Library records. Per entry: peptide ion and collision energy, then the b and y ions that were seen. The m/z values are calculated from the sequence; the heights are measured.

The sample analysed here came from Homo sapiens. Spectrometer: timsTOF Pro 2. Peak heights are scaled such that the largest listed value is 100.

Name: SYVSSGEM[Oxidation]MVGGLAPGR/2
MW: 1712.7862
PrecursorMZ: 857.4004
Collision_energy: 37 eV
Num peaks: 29
232.1404 7 y_2
251.1026 14 b_2
329.1932 100 y_3
350.1711 20 b_3
400.2303 60 y_4
437.2031 11 b_4
513.3143 12 y_5
524.2351 7 b_5
570.3358 21 y_6
581.2566 8 b_6
627.3573 87 y_7
710.2991 11 b_7
726.4257 26 y_8
857.3345 15 b_8
857.4662 10 y_9
988.3751 12 b_9
1004.5016 20 y_10
1087.4435 32 b_10
1133.5442 12 y_11
1144.4650 6 b_11
1190.5657 17 y_12
1201.4863 4 b_12
1277.5977 12 y_13
1314.5704 12 b_13
1364.6296 13 y_14
1385.6075 20 b_14
1463.6981 2 y_15
1482.6603 1 b_15
1539.6818 1 b_16

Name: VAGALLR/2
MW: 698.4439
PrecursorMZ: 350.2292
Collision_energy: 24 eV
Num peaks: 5
228.1343 82 b_3
401.2871 100 y_3
412.2554 31 b_5
472.3242 89 y_4
600.3828 68 y_6

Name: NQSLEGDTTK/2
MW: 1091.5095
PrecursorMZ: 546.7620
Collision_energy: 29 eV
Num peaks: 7
243.1088 48 b_2
464.2351 61 y_4
521.2566 57 y_5
650.2991 23 y_6
763.3832 77 y_7
850.4153 100 y_8
978.4738 11 y_9

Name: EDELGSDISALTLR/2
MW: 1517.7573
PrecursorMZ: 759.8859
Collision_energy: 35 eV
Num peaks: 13
245.0768 54 b_2
374.1194 82 b_3
389.2507 73 y_3
487.2035 42 b_4
544.2249 60 b_5
573.3719 36 y_5
660.4039 61 y_6
746.2839 40 b_7
773.4880 67 y_7
859.3680 26 b_8
888.5149 24 y_8
975.5469 11 y_9
1032.5684 100 y_10

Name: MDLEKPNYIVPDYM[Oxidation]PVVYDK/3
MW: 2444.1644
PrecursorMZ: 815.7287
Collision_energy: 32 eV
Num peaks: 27
360.1588 37 b_3
425.2031 24 y_3
489.2014 19 b_4
496.2313 55 b_8(2+)
515.7493 38 y_8(2+)
552.7733 22 b_9(2+)
602.3076 43 b_10(2+)
617.2963 32 b_5
621.7892 100 y_10(2+)
671.3234 50 y_11(2+)
720.3926 24 y_6
789.8791 23 b_13(2+)
809.3971 4 y_13(2+)
828.3920 20 b_7
863.3968 24 b_14(2+)
867.4280 35 y_7
961.4573 27 b_16(2+)
991.4553 26 b_8
1010.9916 29 b_17(2+)
1030.4915 5 y_8
1100.0558 24 y_18(2+)
1104.5394 40 b_9
1145.5183 30 y_9
1157.5692 19 y_19(2+)
1203.6078 20 b_10
1242.5710 27 y_10
1341.6395 15 y_11